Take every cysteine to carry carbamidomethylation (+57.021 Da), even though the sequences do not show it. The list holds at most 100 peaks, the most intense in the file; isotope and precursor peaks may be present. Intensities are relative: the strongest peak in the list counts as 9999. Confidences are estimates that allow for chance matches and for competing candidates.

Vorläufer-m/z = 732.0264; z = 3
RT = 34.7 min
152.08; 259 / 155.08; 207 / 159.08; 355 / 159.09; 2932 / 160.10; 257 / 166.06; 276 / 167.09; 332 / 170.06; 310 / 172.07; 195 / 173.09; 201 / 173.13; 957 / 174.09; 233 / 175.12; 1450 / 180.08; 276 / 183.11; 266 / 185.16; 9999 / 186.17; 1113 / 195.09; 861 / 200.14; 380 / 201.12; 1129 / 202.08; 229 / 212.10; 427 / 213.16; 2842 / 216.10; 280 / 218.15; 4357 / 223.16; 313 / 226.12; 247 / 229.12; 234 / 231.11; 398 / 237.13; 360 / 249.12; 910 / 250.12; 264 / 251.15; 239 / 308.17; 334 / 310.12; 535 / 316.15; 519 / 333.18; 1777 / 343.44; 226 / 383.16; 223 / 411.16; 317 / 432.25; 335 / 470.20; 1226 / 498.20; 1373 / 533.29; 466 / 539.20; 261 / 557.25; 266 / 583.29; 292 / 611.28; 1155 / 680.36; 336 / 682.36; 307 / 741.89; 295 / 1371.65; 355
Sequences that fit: {"VLSTDGHIVEGNYEFTVDAK": "90%"}
Chemical formula: C97H148N24O34 | Intensity explained: 65% | Cleavages seen: 7 of 19 | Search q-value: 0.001
Ions assigned:
- 167.09: y3++
- 172.07: int. GN
- 185.16: a2+
- 186.17: a2+ isotope
- 195.09: int. GH
- 200.14: y2-H2O+
- 201.12: y2-NH3+
- 213.16: b2+
- 218.15: y2+
- 223.16: int. HI-CO
- 229.12: int. VE
- 231.11: int. FT-H2O
- 249.12: int. FT
- 251.15: int. HI
- 308.17: int. GHI
- 310.12: int. DGH
- 316.15: y3-NH3+
- 333.18: y3+
- 411.16: int. TDGH
- 432.25: y4+
- 533.29: y5+
- 680.36: y6+
- 1371.65: y12+

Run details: Microbial communities from a methane-fed bioreactor using selenate as the electron acceptor were studied to link community members to methane oxidation and selenate reduction. Metagenomes from biological replicates served as the protein database for metaproteomic detection of expressed proteins. Sample details: organism: bioreactor microbial community (Methylocystis, Pseudoxanthomonas, Meiothermus); treatment: methane with selenate as electron acceptor. Proteolysis: trypsin. MS/MS on Q Exactive Plus, fragmentation by HCD.